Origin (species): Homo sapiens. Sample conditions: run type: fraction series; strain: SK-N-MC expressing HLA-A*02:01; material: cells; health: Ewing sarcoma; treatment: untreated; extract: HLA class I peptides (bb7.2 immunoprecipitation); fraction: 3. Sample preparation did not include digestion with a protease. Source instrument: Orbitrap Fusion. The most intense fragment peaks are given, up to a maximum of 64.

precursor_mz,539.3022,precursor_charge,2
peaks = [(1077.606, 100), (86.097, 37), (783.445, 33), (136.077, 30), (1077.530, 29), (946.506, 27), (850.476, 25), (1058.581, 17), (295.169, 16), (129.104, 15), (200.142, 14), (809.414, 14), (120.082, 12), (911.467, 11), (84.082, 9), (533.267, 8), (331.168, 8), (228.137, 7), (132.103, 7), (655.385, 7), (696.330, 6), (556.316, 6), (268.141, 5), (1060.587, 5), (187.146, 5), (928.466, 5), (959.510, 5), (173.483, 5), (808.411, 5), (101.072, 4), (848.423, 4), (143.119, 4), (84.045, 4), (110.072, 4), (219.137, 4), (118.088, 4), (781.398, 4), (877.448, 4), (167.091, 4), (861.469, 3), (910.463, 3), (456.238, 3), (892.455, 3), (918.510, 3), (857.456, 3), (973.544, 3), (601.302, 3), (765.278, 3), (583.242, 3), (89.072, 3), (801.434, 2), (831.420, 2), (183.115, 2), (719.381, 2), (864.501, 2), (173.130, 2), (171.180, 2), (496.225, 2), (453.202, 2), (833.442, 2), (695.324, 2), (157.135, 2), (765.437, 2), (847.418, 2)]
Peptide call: NLKEGLQYL
Assignment confidence: confident, 98%
Formula: C49H80N12O15
Mass error: +3.0 ppm
Intensity explained: 57%
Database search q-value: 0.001
Protein's organism: Homo sapiens
Residues whose order the peaks leave open: N1-L2, K3-L6
Peak annotations:
ion	m/z
imm. E-H2O	84.045
imm. K-NH3	84.082
imm. L/I	86.097
imm. Q	101.072
y1	132.103
imm. Y	136.077
a2	200.142
b2	228.137
y2	295.169
b6	655.385
b7-H2O	765.437
b7	783.445
y7-NH3	833.442
y7	850.476
a8	918.510
b8	946.506
parent	1077.606